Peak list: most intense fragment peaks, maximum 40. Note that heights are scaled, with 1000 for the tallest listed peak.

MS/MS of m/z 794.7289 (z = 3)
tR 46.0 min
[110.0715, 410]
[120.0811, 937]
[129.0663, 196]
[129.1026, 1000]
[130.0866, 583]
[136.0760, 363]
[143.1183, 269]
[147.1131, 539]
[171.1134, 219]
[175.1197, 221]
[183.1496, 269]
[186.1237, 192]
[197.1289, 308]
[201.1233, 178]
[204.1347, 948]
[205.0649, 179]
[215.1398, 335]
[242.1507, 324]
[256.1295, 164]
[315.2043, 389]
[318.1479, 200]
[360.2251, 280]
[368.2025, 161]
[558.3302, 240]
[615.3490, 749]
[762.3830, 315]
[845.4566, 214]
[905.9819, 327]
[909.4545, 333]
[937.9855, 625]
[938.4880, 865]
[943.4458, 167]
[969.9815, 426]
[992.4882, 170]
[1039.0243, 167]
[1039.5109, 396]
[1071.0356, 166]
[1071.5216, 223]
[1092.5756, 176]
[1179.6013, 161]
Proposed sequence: AGLSDPNRPIASFM[+15.9949]FM[+15.9949]GPTGVGK
Match confidence: highly likely
Lower-ranked matches: n/a
PTMs: oxidation on M14 and oxidation on M16; Precursor mass error: +5.9 ppm; Explained intensity: 73%; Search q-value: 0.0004; Neutral mass: 2381.165 Da; Residues the ladder does not order: A1-G2, S4-D5, P6-A11, F13-M14, P18-T19, G20-V21
Peak assignments: 147.1131 is y1; 204.1347 is y2; 360.2251 is y4; 558.3302 is y6; 615.3490 is y7; 762.3830 is y8; 909.4545 is y9; 969.9815 is y18++; 129.0663 is b2; 242.1507 is b3; 1092.5756 is b11; 1179.6013 is b12; 129.1026 is y1-H2O; 130.0866 is y1-NH3; 186.1237 is y2-H2O; 845.4566 is y9-CH4SO; 992.4882 is y10-CH4SO; 937.9855 is y18-CH4SO++; 143.1183 is internal GL-CO; 171.1134 is internal GL; 201.1233 is internal LS; 205.0649 is internal M[+15.9949]G; 256.1295 is internal GPT; 368.2025 is internal PNR; 120.0811 is Imm-F; 938.4880 is y18-CH4SO++ isotope

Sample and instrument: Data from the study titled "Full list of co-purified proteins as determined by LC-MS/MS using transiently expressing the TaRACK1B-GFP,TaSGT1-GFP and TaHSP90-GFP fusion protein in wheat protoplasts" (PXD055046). Sample from Triticum aestivum. The peptides come from proteins digested with trypsin. Spectra were acquired by HCD fragmentation.